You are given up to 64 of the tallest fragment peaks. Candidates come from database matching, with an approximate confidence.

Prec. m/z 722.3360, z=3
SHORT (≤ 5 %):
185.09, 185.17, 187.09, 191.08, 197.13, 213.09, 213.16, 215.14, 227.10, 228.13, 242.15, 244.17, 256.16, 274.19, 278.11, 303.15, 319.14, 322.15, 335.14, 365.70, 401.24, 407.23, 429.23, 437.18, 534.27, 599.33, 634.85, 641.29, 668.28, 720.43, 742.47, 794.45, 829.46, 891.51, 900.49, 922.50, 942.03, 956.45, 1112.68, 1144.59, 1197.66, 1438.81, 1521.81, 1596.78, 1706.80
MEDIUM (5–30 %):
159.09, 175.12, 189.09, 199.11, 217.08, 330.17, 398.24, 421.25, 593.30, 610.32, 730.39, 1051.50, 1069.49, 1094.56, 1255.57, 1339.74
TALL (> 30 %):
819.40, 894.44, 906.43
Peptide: SELVYNGFWYSPEGDFVR - 99%
Modifications: none
Formula: C102H137N23O30
Calculated mass: 2163.9902 Da
Explained intensity: 63%
From protein: Argininosuccinate synthase (NEMVEDRAFT_v1g173898, A7SSL8)
Residues: 321-338
Peak identities:
159.09	imm W
175.12	y1
185.09	internal-SP
185.17	internal-LV-CO
189.09	a2
199.11	internal-PE-CO
213.16	internal-LV
217.08	b2
227.10	internal-PE
274.19	y2
278.11	internal-YN
319.14	internal-NGF
330.17	b3
335.14	internal-YNG
401.24	a4
421.25	y3
429.23	b4
437.18	internal-WYS
593.30	y5
819.40	y7
906.43	y8
1069.49	y9
1255.57	y10

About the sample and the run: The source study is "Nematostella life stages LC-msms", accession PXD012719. The sample is from Nematostella vectensis. Peptides were produced with trypsin as the protease. The measurements were made on Q Exactive. Charge deconvolution was applied to those fragments whose charge was readable.